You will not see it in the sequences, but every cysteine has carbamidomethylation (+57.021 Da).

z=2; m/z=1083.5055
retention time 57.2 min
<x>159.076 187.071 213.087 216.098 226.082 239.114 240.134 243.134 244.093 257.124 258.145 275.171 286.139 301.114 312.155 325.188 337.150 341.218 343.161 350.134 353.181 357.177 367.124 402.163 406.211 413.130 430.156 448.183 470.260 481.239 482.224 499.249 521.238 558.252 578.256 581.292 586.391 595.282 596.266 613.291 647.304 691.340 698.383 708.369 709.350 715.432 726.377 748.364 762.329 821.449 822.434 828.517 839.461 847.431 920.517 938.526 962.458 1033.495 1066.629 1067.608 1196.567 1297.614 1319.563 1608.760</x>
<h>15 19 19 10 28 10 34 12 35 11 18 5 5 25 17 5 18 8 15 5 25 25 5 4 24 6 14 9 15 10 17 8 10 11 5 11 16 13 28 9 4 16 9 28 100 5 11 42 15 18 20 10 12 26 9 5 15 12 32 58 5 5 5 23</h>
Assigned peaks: y(2)+ at 275.17, y(3)+ at 406.21, y(4)+ at 521.24, y(6)+ at 691.34, y(7)+ at 748.36, y(8)+ at 847.43, y(9)+ at 962.46, y(10)+ at 1033.50, y(11)+ at 1196.57, y(12)+ at 1297.61, y(15)+ at 1608.76, b(2)+ at 187.07, b(3)+ at 301.11, b(4)+ at 430.16, b(5)+ at 558.25, b(12)+ at 1319.56, y(2)-NH3+ at 258.15, b(4)-NH3+ at 413.13, a(2)+ at 159.08, a(4)+ at 402.16, int(ADV) at 286.14, int(PDV) at 312.16, int(ADVG) at 343.16, int(YAD) at 350.13, int(PDVTYA) at 647.30
Best hit: GENEKPDVTYADVGGLDMQK
Reliability: 99%
Could also be: none in contention
Modifications: none; Molecular formula: C91H144N24O35S; Explained intensity: 32%; Bonds covered: 14 of 19; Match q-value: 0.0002; Protein match: 26S proteasome regulatory subunit 6B homolog (RPT3, P33298); Position in protein: 162-181; Species: Saccharomyces cerevisiae; Neutral mass: 2164.996 Da; Stretches of unproven order: G1-E2, P6-V8, G15-L16, Q19-K20

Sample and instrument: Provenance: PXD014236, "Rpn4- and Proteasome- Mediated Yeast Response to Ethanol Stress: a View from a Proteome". The specimen is from Saccharomyces cerevisiae. Sample details: medium: YPD. For digestion, trypsin was used. Recorded on Q Exactive HF.